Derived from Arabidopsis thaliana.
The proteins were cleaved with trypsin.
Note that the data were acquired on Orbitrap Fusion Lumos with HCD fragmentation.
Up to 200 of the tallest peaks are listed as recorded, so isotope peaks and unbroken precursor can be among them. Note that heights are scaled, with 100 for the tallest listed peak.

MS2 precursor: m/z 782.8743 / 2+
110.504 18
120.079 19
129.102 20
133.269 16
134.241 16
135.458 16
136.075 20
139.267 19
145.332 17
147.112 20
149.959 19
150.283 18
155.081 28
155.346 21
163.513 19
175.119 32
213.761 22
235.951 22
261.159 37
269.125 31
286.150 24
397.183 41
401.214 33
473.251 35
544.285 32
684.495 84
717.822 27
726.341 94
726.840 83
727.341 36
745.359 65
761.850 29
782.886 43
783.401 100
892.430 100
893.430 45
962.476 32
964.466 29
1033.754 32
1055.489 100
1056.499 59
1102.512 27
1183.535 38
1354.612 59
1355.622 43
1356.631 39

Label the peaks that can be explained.
175.12 y(1), 473.25 y(4), 544.29 y(5), 745.36 y(7), 892.43 y(8), 1055.49 y(9), 1183.54 y(10), 1354.61 y(12), 726.34 y(13)^2+, 717.82 y(13)-NH3^2+, 155.08 int(PG), 269.13 int(PGN), 397.18 int(PGNQ), 120.08 immonium F, 136.08 immonium Y, 726.84 y(13)^2+ isotope, 727.34 y(13)^2+ 2nd isotope, 893.43 y(8) isotope, 1056.50 y(9) isotope, 1355.62 y(12) isotope, 1356.63 y(12) 2nd isotope

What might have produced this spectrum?
IPGNQYFNSASPNR (very high)

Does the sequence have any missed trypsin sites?
Zero missed sites.

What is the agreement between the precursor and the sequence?
The mass error is -5.7 ppm, as the calculated m/z is 782.8788.